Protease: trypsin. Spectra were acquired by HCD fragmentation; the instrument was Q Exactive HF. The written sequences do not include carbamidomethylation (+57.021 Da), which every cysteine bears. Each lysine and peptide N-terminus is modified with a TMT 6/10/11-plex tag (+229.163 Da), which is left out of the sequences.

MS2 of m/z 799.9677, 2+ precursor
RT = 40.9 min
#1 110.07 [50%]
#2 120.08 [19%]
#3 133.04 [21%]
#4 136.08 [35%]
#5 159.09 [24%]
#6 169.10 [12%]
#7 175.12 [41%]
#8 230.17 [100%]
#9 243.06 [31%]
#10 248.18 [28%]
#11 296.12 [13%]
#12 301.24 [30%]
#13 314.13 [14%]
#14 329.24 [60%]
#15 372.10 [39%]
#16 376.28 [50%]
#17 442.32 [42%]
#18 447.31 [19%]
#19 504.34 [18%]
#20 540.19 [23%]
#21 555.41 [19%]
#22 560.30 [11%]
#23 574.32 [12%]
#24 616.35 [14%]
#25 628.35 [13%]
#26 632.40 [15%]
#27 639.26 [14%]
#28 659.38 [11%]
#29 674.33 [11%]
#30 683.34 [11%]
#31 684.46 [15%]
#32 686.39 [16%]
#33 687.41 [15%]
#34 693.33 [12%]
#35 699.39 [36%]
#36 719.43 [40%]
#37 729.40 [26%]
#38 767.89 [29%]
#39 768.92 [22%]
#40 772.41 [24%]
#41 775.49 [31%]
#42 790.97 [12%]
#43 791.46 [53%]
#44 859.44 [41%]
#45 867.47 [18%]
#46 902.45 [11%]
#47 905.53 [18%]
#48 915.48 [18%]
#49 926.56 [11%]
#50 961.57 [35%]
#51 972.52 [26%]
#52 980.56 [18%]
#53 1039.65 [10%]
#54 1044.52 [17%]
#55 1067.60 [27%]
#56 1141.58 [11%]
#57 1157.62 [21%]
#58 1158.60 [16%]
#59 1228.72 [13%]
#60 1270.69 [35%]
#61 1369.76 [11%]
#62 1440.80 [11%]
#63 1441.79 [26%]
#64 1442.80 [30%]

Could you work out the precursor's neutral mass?
Using (m/z − 1.00728) × 2, the mass is 1597.921 Da.

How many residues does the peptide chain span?
It contains 11 residues.

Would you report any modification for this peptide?
No modifications to list.

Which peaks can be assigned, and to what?
- 175.12: y1 +R
- 560.30: y4 +THF
- 915.48: y7 +NQI
- 1044.52: y8 +E
- 1157.62: y9 +L
- 1270.69: y10 +L
- 329.24: b1 +V
- 442.32: b2 +L
- 555.41: b3 +L
- 684.46: b4 +E
- 926.56: b6 +NQ
- 1039.65: b7 +I
- 301.24: a1
- 790.97: precursor-H2O^2
- 791.46: precursor-NH3^2
- 110.07: imm H
- 120.08: imm F
- 230.17: whole tag

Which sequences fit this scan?
VLLENQITHFR
Posterior probability: 99%

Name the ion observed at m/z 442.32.
Ion b2 is the peak at m/z 442.32: the first 2 residues (VL), charge 1+.

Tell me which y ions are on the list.
y1, y4, y7, y8, y9 and y10.